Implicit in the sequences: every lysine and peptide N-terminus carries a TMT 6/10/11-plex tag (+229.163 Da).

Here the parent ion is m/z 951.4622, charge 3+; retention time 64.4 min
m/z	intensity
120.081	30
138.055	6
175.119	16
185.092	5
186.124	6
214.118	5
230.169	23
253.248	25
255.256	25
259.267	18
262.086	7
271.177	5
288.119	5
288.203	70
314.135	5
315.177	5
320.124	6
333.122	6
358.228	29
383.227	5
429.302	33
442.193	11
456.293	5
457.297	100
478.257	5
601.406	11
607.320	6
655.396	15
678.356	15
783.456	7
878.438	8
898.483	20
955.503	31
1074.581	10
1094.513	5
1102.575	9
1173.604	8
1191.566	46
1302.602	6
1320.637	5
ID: AGVPTQDGFAM(+15.99)NVQPSEAEAGFDLR (prob. 99%)
PTMs: oxidation on M11 | Calculated monoisotopic mass: 2851.3650 Da | Precursor mass error: -0.1 ppm | Explained intensity: 84% | Bond coverage: 16 of 24 | From protein: N-acyl-aliphatic-L-amino acid amidohydrolase (KIW84_022447, A0A9D4YEF2) | Protein positions: 282-306 | Organism: Pisum sativum | Stretches of unproven order: A1-G2, P4-T5, N12-Q14, S16-E17, A18-E19, G21-D23
Ion assignments: 120.081 [immonium F] | 175.119 [y1] | 185.092 [int(PS)] | 186.124 [int(NV-CO)] | 214.118 [int(NV)] | 230.169 [cleaved tag] | 262.086 [int(M(+15.99)N)] | 271.177 [y2-NH3] | 288.119 [int(SEA)] | 288.203 [y2] | 314.135 [int(PSE)] | 320.124 [int(DGF)] | 333.122 [int(AM(+15.99)N)] | 358.228 [b2] | 429.302 [a3] | 442.193 [int(PTQD)] | 457.297 [b3] | 607.320 [y5] | 655.396 [b5] | 678.356 [y6] | 783.456 [b6] | 878.438 [y8] | 898.483 [b7] | 955.503 [b8] | 1074.581 [a9] | 1094.513 [y10] | 1102.575 [b9] | 1173.604 [b10] | 1191.566 [y11] | 1302.602 [y12-NH3] | 1320.637 [b11]

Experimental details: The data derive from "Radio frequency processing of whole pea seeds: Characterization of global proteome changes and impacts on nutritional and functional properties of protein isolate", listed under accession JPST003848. The sample originates from Lathyrus oleraceus subsp. oleraceus. Sample conditions: material: seed protein isolate. enzyme=trypsin. The instrument was Q Exactive.